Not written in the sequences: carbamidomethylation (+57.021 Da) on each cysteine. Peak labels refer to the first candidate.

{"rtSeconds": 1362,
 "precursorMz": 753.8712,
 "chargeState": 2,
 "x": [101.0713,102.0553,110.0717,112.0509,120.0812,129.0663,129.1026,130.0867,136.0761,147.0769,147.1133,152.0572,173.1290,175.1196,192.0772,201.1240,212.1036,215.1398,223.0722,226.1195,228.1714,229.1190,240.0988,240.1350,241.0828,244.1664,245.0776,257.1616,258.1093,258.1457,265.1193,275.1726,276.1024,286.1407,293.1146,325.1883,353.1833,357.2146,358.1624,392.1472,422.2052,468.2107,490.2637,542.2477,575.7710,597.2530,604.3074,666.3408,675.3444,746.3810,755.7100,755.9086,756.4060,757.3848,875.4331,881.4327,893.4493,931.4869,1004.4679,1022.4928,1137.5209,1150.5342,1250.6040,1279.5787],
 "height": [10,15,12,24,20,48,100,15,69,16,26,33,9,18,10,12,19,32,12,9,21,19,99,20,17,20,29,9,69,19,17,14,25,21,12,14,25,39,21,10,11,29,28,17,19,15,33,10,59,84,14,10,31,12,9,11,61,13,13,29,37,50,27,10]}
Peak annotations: 1150.53 y10, 357.21 b3, 228.17 b2, 120.08 immonium F, 575.77 y10²⁺, 175.12 y1, 102.06 immonium E, 881.43 y7, 666.34 y5, 1279.58 y11
Plausible peptides:
1. VKEPGDNTFALCR [fairly confident, 90%]
Modifications: only the fixed ones; Monoisotopic mass: 1505.7297 Da; Mass error: -1.2 ppm; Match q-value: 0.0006

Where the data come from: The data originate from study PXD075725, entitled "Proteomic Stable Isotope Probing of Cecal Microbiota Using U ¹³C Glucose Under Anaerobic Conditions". Conditions of this sample: organism: mouse cecal microbiota; treatment: 100% U-13C glucose labelling; medium: deoxygenated M9 medium with 0.3 g/L sodium thioglycolate; setting: anaerobic incubation. The protease used was trypsin. Fragmentation was carried out by HCD, with Orbitrap Fusion Lumos as the instrument.